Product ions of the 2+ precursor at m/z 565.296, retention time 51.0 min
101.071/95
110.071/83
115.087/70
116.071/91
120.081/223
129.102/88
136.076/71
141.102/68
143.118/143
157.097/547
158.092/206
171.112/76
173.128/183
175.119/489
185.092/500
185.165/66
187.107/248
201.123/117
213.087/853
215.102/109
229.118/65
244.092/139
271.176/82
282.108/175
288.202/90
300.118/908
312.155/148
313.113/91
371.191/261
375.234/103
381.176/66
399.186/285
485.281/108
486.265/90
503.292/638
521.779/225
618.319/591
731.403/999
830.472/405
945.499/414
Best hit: SPDVIDQSLR
Certainty: 99%
Alternatives: n/a
Explained intensity: 90% | Cleavages seen: 9 of 9 | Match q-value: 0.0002 | Observed mass: 1128.577 Da | Residues the ladder does not order: none
Explained peaks: 731.403 -> y6, 300.118 -> b3, 213.087 -> internal-PD, 503.292 -> y4, 618.319 -> y5, 157.097 -> a2, 185.092 -> b2, 175.119 -> y1, 945.499 -> y8, 830.472 -> y7, 399.186 -> b4, 371.191 -> a4, 187.107 -> internal-DV-CO, 521.779 -> y9^2, 158.092 -> y1-NH3, 173.128 -> internal-SL-CO, 282.108 -> b3-H2O, 312.155 -> internal-PDV, 244.092 -> internal-DQ, 201.123 -> internal-SL, 215.102 -> internal-DV, 485.281 -> y4-H2O, 375.234 -> y3, 101.071 -> imm. Q, 486.265 -> y4-NH3, 288.202 -> y2, 271.176 -> y2-NH3, 381.176 -> b4-H2O, 229.118 -> internal-ID

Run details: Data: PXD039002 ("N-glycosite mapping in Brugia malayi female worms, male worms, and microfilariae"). Sample source (organism): Brugia malayi. Sample conditions: material: microfilariae; time: microfilariae; treatment: PNGase F deglycosylation in 18O water; extract: total tryptic peptides (no enrichment). Peptides were produced with trypsin as the protease. Instrument: Q Exactive, HCD.